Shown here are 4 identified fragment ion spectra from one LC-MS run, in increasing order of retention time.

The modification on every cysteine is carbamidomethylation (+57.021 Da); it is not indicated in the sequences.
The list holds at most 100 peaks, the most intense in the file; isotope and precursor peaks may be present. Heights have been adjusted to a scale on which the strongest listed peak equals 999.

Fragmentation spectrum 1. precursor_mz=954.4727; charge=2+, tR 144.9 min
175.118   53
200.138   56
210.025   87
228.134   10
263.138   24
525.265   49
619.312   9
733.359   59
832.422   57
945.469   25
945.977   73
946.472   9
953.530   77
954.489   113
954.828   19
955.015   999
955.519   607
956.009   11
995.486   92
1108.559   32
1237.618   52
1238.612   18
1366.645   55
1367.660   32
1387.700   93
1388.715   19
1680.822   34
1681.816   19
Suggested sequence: QVSNLEELYVNGSQTAR (prob. 99%)
Matched intensity: 27%
Cleavages seen: 9 of 16
Protein match: Cysteine desulfurase IscS (iscS, Q88PK8)
Residues: 280-296
Species: Pseudomonas putida
Order not fixed by the main ion series: Q1-V2, S3-L5, G12-A16
Matched peaks: y9 at 995.49, precursor-17^2+ at 945.98, y7 at 733.36, y8 at 832.42, a2 at 200.14, y12 at 1366.65, y1 at 175.12, y11 at 1237.62, b5-17 at 525.27, y15 at 1680.82, y12 iso1 at 1367.66, y10 at 1108.56, precursor-18^2+ at 945.47, int(YV) at 263.14, y15 iso1 at 1681.82, y11 iso1 at 1238.61, b2 at 228.13, precursor-17^2+ iso1 at 946.47, y6 at 619.31

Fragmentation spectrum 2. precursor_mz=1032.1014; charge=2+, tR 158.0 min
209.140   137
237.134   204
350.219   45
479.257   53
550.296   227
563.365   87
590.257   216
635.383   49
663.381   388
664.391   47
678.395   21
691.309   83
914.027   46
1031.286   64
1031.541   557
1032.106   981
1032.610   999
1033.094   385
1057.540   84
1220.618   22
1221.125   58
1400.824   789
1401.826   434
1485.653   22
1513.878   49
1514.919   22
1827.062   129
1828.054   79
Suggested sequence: HVIEALPLGVIKDDKFIR (prob. 90%)
Matched intensity: 75%
Cleavages seen: 7 of 17
Protein match: Helicase HerA central domain-containing protein (PP_4448, Q88EL4)
Residues: 69-86
Species: Pseudomonas putida
Order not fixed by the main ion series: H1-V2, P7-D13, K15-R18
Matched peaks: precursor^2+ iso1 at 1032.61, precursor^2+ at 1032.11, y12 at 1400.82, y12 iso1 at 1401.83, b6 at 663.38, b5 at 550.30, b2 at 237.13, a2 at 209.14, y16 at 1827.06, y4 at 563.37, y16 iso1 at 1828.05, b4 at 479.26, a6 at 635.38, b6 iso1 at 664.39, y16^2+ at 914.03, b3 at 350.22, y5 at 678.40

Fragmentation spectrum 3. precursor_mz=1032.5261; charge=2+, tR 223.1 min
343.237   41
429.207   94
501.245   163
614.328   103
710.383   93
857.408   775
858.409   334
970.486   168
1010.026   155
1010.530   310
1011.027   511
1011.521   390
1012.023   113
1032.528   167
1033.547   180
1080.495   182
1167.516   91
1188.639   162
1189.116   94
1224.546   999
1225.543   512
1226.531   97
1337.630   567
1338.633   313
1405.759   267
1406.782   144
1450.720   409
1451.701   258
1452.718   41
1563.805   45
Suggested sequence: ISNWLLLGSGLCCGLGSTR (prob. 90%)
Matched intensity: 47%
Cleavages seen: 6 of 18
Protein match: Glycosyl transferase (PP_4938, Q88D89)
Residues: 50-68
Species: Pseudomonas putida
Order not fixed by the main ion series: I1-W4, G10-R19
Matched peaks: y12 at 1224.55, y13 at 1337.63, y12 iso1 at 1225.54, y14 at 1450.72, y13 iso1 at 1338.63, y10 at 1080.50, precursor^2+ at 1032.53, b4 at 501.25, b5 at 614.33, b6-17 at 710.38, y11 at 1167.52, y15 at 1563.81

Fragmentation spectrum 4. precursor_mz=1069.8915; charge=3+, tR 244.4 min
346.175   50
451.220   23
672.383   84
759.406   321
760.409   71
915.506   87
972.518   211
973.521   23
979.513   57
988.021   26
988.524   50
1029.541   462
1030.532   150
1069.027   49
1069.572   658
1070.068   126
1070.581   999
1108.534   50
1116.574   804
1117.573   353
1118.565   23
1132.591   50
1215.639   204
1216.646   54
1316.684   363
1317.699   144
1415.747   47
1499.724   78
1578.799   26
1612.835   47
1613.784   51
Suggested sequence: QPLELTESVEKFDIYVTVSGGGVSGQAGAIR (prob. 90%)
Matched intensity: 58%
Cleavages seen: 10 of 30
Protein match: Small ribosomal subunit protein uS9 (rpsI, Q88N96)
Residues: 50-80
Species: Pseudomonas putida
Order not fixed by the main ion series: Q1-I14, G22-V23, G25-R31
Matched peaks: y13 at 1116.57, y12 at 1029.54, y15 at 1316.68, y13 iso1 at 1117.57, y8 at 759.41, y11 at 972.52, y14 at 1215.64, y10 at 915.51, y7 at 672.38, b13-17 at 1499.72, y8 iso1 at 760.41, b9-18 at 979.51, y14 iso1 at 1216.65, b10-18 at 1108.53, y16 at 1415.75, y17 at 1578.80, y11 iso1 at 973.52, b4-17 at 451.22

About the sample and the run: Source species: Pseudomonas putida KT2440. Proteolysis was carried out with trypsin. Instrument used: LTQ Orbitrap XL.